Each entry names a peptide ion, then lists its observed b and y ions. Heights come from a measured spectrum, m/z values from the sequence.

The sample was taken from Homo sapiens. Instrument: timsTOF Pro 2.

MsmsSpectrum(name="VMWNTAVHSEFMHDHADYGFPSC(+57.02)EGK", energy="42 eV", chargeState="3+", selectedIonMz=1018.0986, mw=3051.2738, ions={417.195: (68, "b3"), 493.208: (35, "y4"), 522.726: (100, "y9++"), 531.238: (63, "b4"), 580.240: (6, "y5"), 580.240: (32, "y10++"), 632.286: (87, "b5"), 677.292: (39, "y6"), 703.323: (85, "b6"), 802.392: (48, "b7"), 824.361: (57, "y7"), 843.364: (48, "b14++"), 881.382: (57, "y8"), 911.893: (75, "b15++"), 1044.446: (63, "y9"), 1086.457: (64, "b18++"), 1114.968: (76, "b19++"), 1155.525: (36, "b10"), 1159.472: (75, "y10"), 1175.486: (40, "y20++"), 1188.502: (41, "b20++"), 1261.529: (29, "y22++"), 1318.550: (38, "y23++")})

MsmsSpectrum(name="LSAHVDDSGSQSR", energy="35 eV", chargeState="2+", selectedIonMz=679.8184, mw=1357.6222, ions={409.219: (91, "b4"), 621.295: (52, "y6"), 623.315: (68, "b6"), 736.322: (43, "y7"), 851.349: (64, "y8"), 950.417: (100, "y9")})

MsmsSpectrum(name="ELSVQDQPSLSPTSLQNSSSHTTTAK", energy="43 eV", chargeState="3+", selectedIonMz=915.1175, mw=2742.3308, ions={330.166: (37, "b3"), 420.245: (40, "y4"), 429.234: (37, "b4"), 557.293: (28, "b5"), 581.278: (100, "y11++"), 658.352: (25, "y6"), 672.320: (21, "b6"), 745.384: (61, "y7"), 780.387: (39, "y15++"), 800.378: (4, "b7"), 919.448: (38, "y9"), 972.487: (45, "y19++"), 1033.491: (25, "y10"), 1036.516: (68, "y20++"), 1094.030: (54, "y21++"), 1158.059: (33, "y22++"), 1161.549: (28, "y11"), 1184.579: (24, "b11"), 1207.593: (29, "y23++"), 1274.634: (28, "y12"), 1307.651: (26, "y25++"), 1361.666: (26, "y13"), 1462.713: (29, "y14")})

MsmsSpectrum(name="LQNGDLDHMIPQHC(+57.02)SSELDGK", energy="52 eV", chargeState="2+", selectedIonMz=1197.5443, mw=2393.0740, ions={432.245: (48, "y4"), 735.352: (20, "y7"), 756.352: (44, "b7"), 1024.452: (60, "b9"), 1137.536: (67, "b10"), 1160.500: (53, "y10"), 1257.553: (100, "y11")})